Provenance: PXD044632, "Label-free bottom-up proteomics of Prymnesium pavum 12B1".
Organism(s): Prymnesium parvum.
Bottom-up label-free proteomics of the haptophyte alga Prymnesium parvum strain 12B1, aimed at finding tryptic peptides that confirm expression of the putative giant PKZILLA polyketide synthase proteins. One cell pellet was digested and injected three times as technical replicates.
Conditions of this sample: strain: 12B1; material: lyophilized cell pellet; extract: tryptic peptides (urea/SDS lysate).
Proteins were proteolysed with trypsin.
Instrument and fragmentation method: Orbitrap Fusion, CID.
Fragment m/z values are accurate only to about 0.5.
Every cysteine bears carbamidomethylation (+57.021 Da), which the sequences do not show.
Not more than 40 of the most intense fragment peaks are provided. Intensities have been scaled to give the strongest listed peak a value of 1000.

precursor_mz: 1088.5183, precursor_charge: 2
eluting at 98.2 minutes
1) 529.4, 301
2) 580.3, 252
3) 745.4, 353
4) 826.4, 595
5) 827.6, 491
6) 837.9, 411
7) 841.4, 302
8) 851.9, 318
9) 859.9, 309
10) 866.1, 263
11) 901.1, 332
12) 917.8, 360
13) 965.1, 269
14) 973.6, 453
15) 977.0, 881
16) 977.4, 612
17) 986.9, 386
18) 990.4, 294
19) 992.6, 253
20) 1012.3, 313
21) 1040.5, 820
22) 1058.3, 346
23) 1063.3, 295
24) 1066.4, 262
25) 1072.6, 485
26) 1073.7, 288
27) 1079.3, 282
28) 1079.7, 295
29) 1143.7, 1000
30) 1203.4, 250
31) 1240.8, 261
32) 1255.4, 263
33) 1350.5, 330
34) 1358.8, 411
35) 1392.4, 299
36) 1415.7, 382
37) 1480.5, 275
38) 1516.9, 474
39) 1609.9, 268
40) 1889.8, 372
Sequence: YYDAFTGSQAVM[Oxidation]GPEALAIR (confidence 0.90)
Mods: oxidation on M12
Formula: C97H146N24O31S
Theoretical neutral mass: 2175.0307 Da
Precursor error: -4.0 ppm
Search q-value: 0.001
Protein's organism: Prymnesium parvum
Order not shown by the fragments: Y1-F5, S8-Q9, G13-R20
Fragment ions: 826.4 [y8+]; 973.6 [y9+]; 1072.6 [y10+]; 1073.7 [y10+ isotope]; 1079.7 [precursor-H2O++]; 1143.7 [y11+]; 1203.4 [b11+]; 1350.5 [b12+]; 1358.8 [y13+]; 1415.7 [y14+]; 1516.9 [y15+]